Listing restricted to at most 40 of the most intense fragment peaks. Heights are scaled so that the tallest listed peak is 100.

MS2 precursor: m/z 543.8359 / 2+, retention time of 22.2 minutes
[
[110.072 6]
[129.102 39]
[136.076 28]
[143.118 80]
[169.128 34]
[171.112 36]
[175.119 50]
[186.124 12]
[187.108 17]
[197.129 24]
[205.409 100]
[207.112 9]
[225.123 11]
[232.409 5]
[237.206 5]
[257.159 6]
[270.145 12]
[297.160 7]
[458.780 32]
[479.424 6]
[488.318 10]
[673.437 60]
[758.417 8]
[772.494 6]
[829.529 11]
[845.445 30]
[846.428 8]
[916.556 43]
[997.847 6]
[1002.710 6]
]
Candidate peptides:
1) GLSGVGKTIVR (confident, 99%)
Precursor mass error: +1.4 ppm; Explained intensity: 50%; Bonds covered: 6 of 10; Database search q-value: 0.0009; Protein's organism: Pyrococcus furiosus; Measured neutral mass: 1085.657 Da; Order not shown by the fragments: G1-L2, G6-K7, T8-V10
Ion assignments: [(175.119, "y1"), (488.318, "y4"), (673.437, "y6"), (772.494, "y7"), (829.529, "y8"), (916.556, "y9"), (458.780, "y9(2+)"), (171.112, "b2"), (257.159, "y2-NH3"), (297.160, "b4-H2O"), (143.118, "a2"), (186.124, "int(GK)")]

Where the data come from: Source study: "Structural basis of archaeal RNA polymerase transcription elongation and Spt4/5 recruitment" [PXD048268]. The biological material was derived from Pyrococcus furiosus. Conditions of this sample: material: His-tag affinity eluate from cell lysate; genotype: His-tagged rpoD (RNA polymerase subunit D); treatment: pulldown bait: His-tagged RNA polymerase; time: 12 hours growth; medium: half-strength SME with yeast extract, peptone, pyruvate; setting: 95 °C, anaerobic. Proteins were subjected to digestion with trypsin. Which instrument? Q Exactive HF.